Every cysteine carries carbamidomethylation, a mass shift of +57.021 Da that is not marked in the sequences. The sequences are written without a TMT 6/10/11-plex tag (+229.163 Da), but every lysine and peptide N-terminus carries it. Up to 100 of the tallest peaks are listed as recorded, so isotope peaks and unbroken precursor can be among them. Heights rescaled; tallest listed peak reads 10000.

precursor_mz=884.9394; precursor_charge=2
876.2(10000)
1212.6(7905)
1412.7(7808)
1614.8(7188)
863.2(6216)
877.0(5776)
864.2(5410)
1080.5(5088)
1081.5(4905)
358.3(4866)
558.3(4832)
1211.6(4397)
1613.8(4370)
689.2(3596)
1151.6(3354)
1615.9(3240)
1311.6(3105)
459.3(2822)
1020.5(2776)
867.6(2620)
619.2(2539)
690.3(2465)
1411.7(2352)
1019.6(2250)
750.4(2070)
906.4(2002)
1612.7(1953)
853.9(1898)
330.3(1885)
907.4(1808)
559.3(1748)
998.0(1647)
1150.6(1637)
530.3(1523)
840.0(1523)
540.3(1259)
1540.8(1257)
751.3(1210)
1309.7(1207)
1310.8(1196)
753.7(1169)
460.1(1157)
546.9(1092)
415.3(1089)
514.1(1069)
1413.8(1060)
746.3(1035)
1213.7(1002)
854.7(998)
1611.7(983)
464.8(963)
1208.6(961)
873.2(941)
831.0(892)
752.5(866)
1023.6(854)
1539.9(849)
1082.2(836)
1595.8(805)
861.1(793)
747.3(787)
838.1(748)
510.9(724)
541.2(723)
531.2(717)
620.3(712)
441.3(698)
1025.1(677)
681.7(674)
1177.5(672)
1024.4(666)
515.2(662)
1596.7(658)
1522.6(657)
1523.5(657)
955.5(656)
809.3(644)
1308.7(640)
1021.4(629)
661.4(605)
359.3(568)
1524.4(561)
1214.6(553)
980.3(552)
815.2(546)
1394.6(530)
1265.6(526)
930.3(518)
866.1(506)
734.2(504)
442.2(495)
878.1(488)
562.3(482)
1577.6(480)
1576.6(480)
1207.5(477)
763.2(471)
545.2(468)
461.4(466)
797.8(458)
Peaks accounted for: 330.3 (a_1), 358.3 (b_1), 359.3 (b_1 M+1), 441.3 (b_2-18), 459.3 (b_2), 460.1 (b_2 M+1), 530.3 (a_3), 540.3 (b_3-18), 545.2 (y_5-17), 558.3 (b_3), 559.3 (b_3 M+1), 562.3 (y_5), 619.2 (y_6), 620.3 (y_6 M+1), 661.4 (a_4), 689.2 (b_4), 746.3 (b_5), 750.4 (y_7), 751.3 (y_7 M+1), 863.2 (y_8), 876.2 (precursor-18^2), 906.4 (b_6), 1019.6 (b_7), 1023.6 (y_9), 1024.4 (y_9 M+1), 1080.5 (y_10), 1150.6 (b_8), 1207.5 (b_9), 1211.6 (y_11), 1308.7 (b_10), 1394.6 (y_13-17), 1411.7 (y_13), 1576.6 (b_13-18)
Peptide call: QTVMGCLMGTQSAR
Certainty: 0.99
Calculated monoisotopic mass: 1767.8633 Da; Matched intensity: 40%; Cleavages seen: 10 of 13; Species: Paratrimastix pyriformis; Residues the ladder does not order: Q11-R14

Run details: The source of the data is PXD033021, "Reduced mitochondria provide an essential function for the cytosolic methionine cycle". Sample organism: Paratrimastix pyriformis. Recorded for this sample: material: cells; tmt channels: differential centrifugation subcellular fractions (LOPIT). The protease used was trypsin. Spectra from Orbitrap Fusion, fragmentation method CID. Fragment masses are of low resolution, good to about 0.5 m/z.